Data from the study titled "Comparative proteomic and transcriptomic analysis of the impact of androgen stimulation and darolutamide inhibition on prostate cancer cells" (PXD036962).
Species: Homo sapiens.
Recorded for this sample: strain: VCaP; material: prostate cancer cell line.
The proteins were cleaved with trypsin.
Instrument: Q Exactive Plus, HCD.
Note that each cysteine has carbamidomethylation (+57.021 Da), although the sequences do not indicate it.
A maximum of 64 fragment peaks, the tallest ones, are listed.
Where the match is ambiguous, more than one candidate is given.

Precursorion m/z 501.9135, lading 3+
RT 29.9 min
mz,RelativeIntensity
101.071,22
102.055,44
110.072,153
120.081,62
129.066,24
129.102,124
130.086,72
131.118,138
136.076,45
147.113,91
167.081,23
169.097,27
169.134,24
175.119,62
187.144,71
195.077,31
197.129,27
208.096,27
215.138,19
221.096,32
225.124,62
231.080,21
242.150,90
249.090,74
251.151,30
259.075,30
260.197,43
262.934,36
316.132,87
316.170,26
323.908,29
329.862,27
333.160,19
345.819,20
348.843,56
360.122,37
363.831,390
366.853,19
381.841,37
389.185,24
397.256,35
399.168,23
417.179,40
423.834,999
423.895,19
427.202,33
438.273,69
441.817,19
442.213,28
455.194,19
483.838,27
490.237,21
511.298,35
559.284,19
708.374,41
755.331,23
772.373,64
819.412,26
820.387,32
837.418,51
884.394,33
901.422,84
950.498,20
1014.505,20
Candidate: LQM(+15.99)TIENM(+15.99)NHLK (99%)
Mods: oxidation on M3 and oxidation on M8; Molecular formula: C62H106N18O21S2; Error: -2.3 ppm; Order taken from the database: L1-Q2, N7-M8
Fragment ions: 101.071 = immonium Q, 102.055 = immonium E, 110.072 = immonium H, 129.102 = y1-H2O, 130.086 = y1-NH3, 147.113 = y1, 225.124 = b2-NH3, 242.150 = b2, 260.197 = y2, 389.185 = b3, 397.256 = y3, 442.213 = y7-H2O 2+, 490.237 = b4, 511.298 = y4, 708.374 = y6-CH4SO, 772.373 = y6, 837.418 = y7-CH4SO, 884.394 = y7-NH3, 901.422 = y7, 1014.505 = y8